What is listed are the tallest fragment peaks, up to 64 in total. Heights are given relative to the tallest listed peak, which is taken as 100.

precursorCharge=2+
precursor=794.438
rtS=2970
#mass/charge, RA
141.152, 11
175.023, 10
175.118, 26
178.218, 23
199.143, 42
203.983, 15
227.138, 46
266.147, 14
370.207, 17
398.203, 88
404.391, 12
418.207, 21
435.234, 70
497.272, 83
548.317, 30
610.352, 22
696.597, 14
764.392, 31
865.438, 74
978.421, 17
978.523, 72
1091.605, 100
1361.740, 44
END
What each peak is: 175.118: y1, 435.234: y3, 548.317: y4, 764.392: y6, 865.438: y7, 978.523: y8, 1091.605: y9, 1361.740: y12, 227.138: b2, 398.203: b4, 497.272: b5, 610.352: b6, 418.207: y3-NH3, 266.147: b3-H2O, 199.143: a2, 370.207: a4
Sequences that fit: {"(+26)-VTGNVLLTSEIPYR": "85%"}
Calculated mass: 1586.8668 Da
Explained intensity: 89%
Protein: Polysaccharide export protein (Fjoh_0353, A5FN31)
Protein positions: 728-741
Taxon: Flavobacterium johnsoniae

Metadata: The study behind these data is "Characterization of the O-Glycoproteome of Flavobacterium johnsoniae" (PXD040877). Source species: Flavobacterium johnsoniae UW101. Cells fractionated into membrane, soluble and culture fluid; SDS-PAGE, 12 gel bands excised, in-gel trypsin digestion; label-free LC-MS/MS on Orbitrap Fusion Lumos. Sample conditions: strain: UW101; extract: SDS-PAGE gel bands, trypsin digest. Protein cleavage by trypsin. Acquired on Orbitrap Fusion Lumos.